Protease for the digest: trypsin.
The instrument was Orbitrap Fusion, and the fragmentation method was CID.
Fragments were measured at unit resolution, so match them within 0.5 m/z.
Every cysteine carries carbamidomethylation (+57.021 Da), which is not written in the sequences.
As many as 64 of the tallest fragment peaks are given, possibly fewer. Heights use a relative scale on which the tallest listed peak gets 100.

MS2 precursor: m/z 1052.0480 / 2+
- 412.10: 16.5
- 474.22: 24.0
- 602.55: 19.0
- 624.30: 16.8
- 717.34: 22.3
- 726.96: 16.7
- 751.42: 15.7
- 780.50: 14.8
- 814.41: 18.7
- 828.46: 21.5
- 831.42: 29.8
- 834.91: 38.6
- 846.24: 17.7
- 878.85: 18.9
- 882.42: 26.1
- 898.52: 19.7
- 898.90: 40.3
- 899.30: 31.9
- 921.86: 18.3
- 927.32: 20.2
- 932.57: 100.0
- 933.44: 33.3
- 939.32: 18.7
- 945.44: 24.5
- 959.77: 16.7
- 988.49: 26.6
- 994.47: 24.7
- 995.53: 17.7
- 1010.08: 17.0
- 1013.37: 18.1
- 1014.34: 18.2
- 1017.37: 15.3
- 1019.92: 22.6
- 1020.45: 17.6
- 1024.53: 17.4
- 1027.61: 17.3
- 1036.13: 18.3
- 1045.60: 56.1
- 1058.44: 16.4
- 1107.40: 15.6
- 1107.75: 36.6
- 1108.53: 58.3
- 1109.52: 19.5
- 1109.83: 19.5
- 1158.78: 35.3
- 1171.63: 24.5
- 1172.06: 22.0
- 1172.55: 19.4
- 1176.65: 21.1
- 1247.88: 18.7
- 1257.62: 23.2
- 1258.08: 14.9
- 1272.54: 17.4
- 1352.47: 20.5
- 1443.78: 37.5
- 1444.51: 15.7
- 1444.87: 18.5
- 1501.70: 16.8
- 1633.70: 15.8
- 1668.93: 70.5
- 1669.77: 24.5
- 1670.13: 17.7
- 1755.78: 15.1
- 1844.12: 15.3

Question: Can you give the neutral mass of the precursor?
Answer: 2102.081 Da; that is (m/z − 1.00728) times 2.

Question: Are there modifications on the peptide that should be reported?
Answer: Yes. Modification(s): oxidation on M1.

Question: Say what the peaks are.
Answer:
mz,ion
474.22,y4
717.34,b7 or y7
814.41,y8-NH3
828.46,b8-H2O
831.42,y8
834.91,y16 2+
846.24,b8
932.57,y9
933.44,y9 isotope
945.44,b9
1027.61,y10-H2O
1045.60,y10
1058.44,b10
1158.78,y11
1171.63,b11
1257.62,y12
1272.54,b12
1443.78,y14
1501.70,b14
1668.93,y16
1669.77,y16 isotope

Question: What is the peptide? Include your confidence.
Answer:
1. M(+15.99)ISSPQGEVIITNDGATILK (prob. 99%)

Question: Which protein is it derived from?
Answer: T-complex protein 1 subunit delta (AB1Y20_014636, A0AB34IE59), residues 68 to 87.

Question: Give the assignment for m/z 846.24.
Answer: The m/z 846.24 peak is b8, meaning the first 8 residues (MISSPQGE), charge 1+.

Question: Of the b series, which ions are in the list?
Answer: b8, b9, b10, b11, b12 and b14.